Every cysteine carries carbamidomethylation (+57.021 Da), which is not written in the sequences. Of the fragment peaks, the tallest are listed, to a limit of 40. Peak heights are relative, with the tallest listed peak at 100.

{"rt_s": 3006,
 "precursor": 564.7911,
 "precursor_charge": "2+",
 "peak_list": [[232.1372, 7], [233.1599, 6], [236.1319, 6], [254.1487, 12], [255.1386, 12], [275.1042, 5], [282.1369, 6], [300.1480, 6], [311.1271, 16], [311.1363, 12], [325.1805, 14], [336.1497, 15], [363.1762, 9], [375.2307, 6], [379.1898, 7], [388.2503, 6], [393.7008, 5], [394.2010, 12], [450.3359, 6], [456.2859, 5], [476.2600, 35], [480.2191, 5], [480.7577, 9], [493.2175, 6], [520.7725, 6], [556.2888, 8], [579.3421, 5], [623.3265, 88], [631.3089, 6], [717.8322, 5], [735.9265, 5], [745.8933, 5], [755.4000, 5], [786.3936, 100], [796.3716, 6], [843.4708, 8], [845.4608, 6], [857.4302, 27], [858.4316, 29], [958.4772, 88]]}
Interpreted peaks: 232.1372 [y2 +GR] | 363.1762 [y3 +M] | 476.2600 [y4 +I] | 623.3265 [y5 +F] | 786.3936 [y6 +Y] | 393.7008 [y6^2] | 857.4302 [y7 +A] | 958.4772 [y8 +T] | 520.7725 [y9-17^2] | 254.1487 [b3-18] | 325.1805 [b4-18] | 556.2888 [precursor-17^2] | 311.1363 [internal YF] | 858.4316 [y7 isotope]
Match: AVTAYFIMGR, almost certain, 99%
Theoretical neutral mass: 1127.5798 Da; Bonds covered: 7 of 9; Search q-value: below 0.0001

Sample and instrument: Proteins were cut into peptides with trypsin.